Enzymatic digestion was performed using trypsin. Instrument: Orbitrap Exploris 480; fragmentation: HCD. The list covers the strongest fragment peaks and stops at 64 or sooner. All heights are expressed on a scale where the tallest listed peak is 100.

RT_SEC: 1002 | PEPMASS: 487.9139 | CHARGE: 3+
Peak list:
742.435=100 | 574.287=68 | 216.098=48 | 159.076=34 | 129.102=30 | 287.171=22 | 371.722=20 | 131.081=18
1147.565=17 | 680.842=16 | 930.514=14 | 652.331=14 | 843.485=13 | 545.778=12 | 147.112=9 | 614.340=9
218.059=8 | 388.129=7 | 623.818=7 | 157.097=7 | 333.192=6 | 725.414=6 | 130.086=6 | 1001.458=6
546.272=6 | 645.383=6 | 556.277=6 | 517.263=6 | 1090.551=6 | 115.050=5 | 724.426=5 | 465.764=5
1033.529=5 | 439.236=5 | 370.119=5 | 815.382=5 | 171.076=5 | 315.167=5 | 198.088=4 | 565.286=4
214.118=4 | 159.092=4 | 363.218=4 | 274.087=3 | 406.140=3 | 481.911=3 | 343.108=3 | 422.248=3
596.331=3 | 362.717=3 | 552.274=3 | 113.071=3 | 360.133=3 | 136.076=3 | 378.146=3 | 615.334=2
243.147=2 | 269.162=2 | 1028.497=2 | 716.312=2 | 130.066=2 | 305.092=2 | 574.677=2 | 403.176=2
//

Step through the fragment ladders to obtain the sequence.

The precursor sits at m/z 487.9139 with charge 3+, so the neutral mass is 1460.720 Da.

The y ions, taken from the C-terminus, build up from water plus a proton (19.018):
y1 147.112: +128.094 = K
y2 333.192: +186.080 = W
y? 645.383: +312.191 = a gap consistent with R + R
y? 742.435: +97.052 = P
y? 843.485: +101.050 = T
y? 930.514: +87.029 = S
y? 1033.529: +103.015 = C
y? 1090.551: +57.022 = G
y? 1147.565: +57.014 = G
The gap from the last y ion to the whole peptide (MH+) is 314.16, which corresponds to a gap (could be K + W, in either order)

b ladder from the N-terminus, baseline proton = 1.007:
b2 159.076: +158.069 = a gap (could be A + S, or G + T, in either order)
b3 216.098: +57.022 = G
b4 315.167: +99.069 = V

Combined: (158.069 Da)GVGGCSTP(312.191 Da)WK. These steps give only the mass of each gap.

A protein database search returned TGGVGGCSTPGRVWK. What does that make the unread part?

TG weighs 158.069, for the gap of 158.069.
GRV weighs 312.191, for the gap of 312.191.
Total: 1460.719 Da calculated, 1460.720 Da from the precursor.

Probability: 99%
Annotated peaks: y1 at 147.11, y2 at 333.19, y5 at 645.38, y6 at 742.44, y6++ at 371.72, y7 at 843.49, y7++ at 422.25, y8 at 930.51, y8++ at 465.76, y9 at 1033.53, y9++ at 517.26, y10 at 1090.55, y10++ at 545.78, y11 at 1147.57, y11++ at 574.29, y12++ at 623.82, y13++ at 652.33, y14++ at 680.84, b2 at 159.08, b3 at 216.10, b4 at 315.17, y1-H2O at 129.10, y1-NH3 at 130.09, y6-NH3 at 725.41, y11-H2O++ at 565.29, b3-H2O at 198.09, a2 at 131.08, a4 at 287.17, precursor-H2O+++ at 481.91, int(GG) at 115.05, int(GV) at 157.10, int(GGV) at 214.12, int(GGC) at 218.06, int(GGCS) at 305.09, int(PGRVW) at 596.33, W immonium at 159.09